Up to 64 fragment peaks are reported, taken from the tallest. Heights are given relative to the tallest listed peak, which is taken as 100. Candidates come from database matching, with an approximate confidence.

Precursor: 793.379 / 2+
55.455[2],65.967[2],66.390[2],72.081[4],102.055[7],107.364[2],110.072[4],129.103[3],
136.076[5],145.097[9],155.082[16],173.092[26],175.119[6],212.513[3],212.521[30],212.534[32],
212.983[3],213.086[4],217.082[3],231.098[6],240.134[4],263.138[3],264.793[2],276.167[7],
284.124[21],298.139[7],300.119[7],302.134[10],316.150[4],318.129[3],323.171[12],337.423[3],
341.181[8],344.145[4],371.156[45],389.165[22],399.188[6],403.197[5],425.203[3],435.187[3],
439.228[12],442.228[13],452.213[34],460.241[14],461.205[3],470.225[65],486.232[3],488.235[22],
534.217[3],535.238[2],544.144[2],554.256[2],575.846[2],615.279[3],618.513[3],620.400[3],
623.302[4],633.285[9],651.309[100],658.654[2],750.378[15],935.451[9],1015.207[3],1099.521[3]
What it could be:
* ATESVYGQVPDYTR [almost certain]
Molecular formula: C69H104N18O25
Monoisotopic mass: 1584.7420 Da
Protein: Glutamate carboxypeptidase (CNAG_00176, J9VDE9)
Protein positions: 401-414
Measured neutral mass: 1584.743 Da
Residues the ladder does not order: A1-T2, Y6-Q8
What each peak is:
72.081 V immonium
102.055 E immonium
136.076 Y immonium
145.097 a2
155.082 b2-H2O
173.092 b2
175.119 y1
213.086 PD internal
217.082 ES internal
231.098 TE internal
263.138 VY internal
276.167 y2
284.124 b3-H2O
298.139 ESV-H2O internal
300.119 TES-H2O internal
302.134 b3
316.150 ESV internal
318.129 TES internal
371.156 b4-H2O
389.165 b4
439.228 y3
460.241 a5
470.225 b5-H2O
488.235 b5
554.256 y4
633.285 b6-H2O
750.378 y6
935.451 b9

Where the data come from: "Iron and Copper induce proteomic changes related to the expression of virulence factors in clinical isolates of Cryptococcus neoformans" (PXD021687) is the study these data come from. The biological source of the sample is Cryptococcus neoformans VNI. Recorded for this sample: strain: clinical isolate 2807 (VNI); material: cytoplasmic protein extract of yeast cells; medium: minimal medium. Digestion was done with trypsin. Instrument | Q Exactive HF.